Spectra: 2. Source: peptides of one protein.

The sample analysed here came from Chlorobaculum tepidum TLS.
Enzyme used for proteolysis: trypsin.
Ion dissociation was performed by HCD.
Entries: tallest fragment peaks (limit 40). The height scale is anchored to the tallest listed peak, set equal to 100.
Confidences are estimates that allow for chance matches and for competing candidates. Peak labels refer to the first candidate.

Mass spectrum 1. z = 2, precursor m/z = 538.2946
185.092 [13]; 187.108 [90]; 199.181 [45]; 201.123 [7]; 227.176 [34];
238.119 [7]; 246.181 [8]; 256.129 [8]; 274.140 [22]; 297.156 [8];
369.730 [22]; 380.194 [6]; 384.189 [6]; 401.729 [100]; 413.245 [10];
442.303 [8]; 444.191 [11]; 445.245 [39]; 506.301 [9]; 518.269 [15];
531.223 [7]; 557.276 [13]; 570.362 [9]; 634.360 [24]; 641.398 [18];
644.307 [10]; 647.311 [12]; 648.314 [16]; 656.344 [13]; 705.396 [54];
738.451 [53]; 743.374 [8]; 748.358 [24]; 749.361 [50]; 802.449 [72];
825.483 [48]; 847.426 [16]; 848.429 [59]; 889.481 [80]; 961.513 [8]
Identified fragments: SP internal at 185.092, b2 at 187.108, y2 at 246.181, b3-H2O at 256.129, b3 at 274.140, PAQ internal at 297.156, y7-CH4SO²⁺ at 369.730, SPAQ internal at 384.189, y7²⁺ at 401.729, y8-CH4SO²⁺ at 413.245, y4-CH4SO at 442.303, PAQM[Oxidation] internal at 444.191, y8²⁺ at 445.245, y4 at 506.301, PAQM[Oxidation]I internal at 557.276, y5-CH4SO at 570.362, y5 at 634.360, y6-CH4SO at 641.398, PAQM[Oxidation]IV internal at 656.344, y6 at 705.396, y7-CH4SO at 738.451, y7 at 802.449, y8-CH4SO at 825.483, y8 at 889.481
Possible sequences:
#1 SVSPAQM[Oxidation]IVK, 99%

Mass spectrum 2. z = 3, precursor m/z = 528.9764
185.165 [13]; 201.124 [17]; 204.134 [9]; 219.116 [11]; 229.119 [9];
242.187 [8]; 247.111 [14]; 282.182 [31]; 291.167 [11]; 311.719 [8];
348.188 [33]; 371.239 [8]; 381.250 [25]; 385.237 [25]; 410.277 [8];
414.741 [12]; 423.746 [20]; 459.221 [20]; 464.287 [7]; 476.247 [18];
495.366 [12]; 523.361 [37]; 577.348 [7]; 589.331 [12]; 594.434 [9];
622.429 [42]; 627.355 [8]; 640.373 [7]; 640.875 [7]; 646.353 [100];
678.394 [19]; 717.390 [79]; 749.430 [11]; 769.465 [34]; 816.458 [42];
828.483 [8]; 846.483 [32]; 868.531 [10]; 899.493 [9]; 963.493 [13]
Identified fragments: y2 at 204.134, VM[Oxidation]-CO internal at 219.116, b2 at 242.187, VM[Oxidation] internal at 247.111, IPA internal at 282.182, y3 at 291.167, b6²⁺ at 311.719, y4 at 348.188, b7²⁺ at 385.237, b4 at 410.277, y5-NH3 at 459.221, y5 at 476.247, a5 at 495.366, b5 at 523.361, y6 at 589.331, a6 at 594.434, b6 at 622.429, PAIVM[Oxidation]V internal at 627.355, y7 at 646.353, y8 at 717.390, b7 at 769.465, y9 at 816.458, b8 at 868.531, y10-CH4SO at 899.493, y10 at 963.493
Possible sequences:
#1 KIPAIVM[Oxidation]VAGLQGSGK, 99%
Probably co-isolated: VIPATFVVGR/2 at m/z 529.82, with b4 at 381.250, y5 at 577.348, y6 at 678.394, y7 at 749.430, y8 at 846.483

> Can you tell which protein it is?
Signal recognition particle protein (ffh, Q8KD87).

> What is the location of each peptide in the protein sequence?
SVSPAQMIVK (67-76), KIPAIVMVAGLQGSGK (99-114).

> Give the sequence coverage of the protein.
Out of 449 residues, 26; that is 6%.